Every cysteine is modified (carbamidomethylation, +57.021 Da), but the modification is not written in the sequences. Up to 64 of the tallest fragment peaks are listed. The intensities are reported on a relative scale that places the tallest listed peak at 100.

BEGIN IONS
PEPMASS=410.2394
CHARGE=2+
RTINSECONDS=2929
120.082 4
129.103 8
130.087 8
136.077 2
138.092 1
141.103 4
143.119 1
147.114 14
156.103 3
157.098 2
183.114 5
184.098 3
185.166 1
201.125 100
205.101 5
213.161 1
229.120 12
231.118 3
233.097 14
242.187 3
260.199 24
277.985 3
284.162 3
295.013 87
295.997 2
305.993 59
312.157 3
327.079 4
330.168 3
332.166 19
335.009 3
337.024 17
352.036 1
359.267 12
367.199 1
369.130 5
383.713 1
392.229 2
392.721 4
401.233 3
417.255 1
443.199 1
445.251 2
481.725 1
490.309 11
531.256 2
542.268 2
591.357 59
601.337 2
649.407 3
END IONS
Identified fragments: y1-18 = 129.103, y1-17 = 130.087, y1 = 147.114, int. VL-28 = 185.166, a2 = 201.125, int. TM-28 = 205.101, int. VL = 213.161, b2 = 229.120, int. MV = 231.118, int. TM = 233.097, y2-18 = 242.187, y2 = 260.199, b3-18 = 312.157, b3 = 330.168, int. TMV = 332.166, y3 = 359.267, precursor-18^2+ = 401.233, b4-18 = 443.199, int. LTMV = 445.251, y4 = 490.309, b5-18 = 542.268, y5 = 591.357
Ranking:
* DLTMVLK (confidence 99%)
Mods: none
Formula: C36H66N8O11S
Precursor error: +8.6 ppm
Intensity explained: 57%
From protein: Dual specificity tyrosine-phosphorylation-regulated kinase 4 (DYRK4, Q9NR20)
Taxon: Homo sapiens
Precursor neutral mass: 818.464 Da
Residues the ladder does not order: D1-L2

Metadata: The biological source of the sample is Homo sapiens. The protein sample was treated with trypsin for digestion. How were the ions fragmented? By HCD.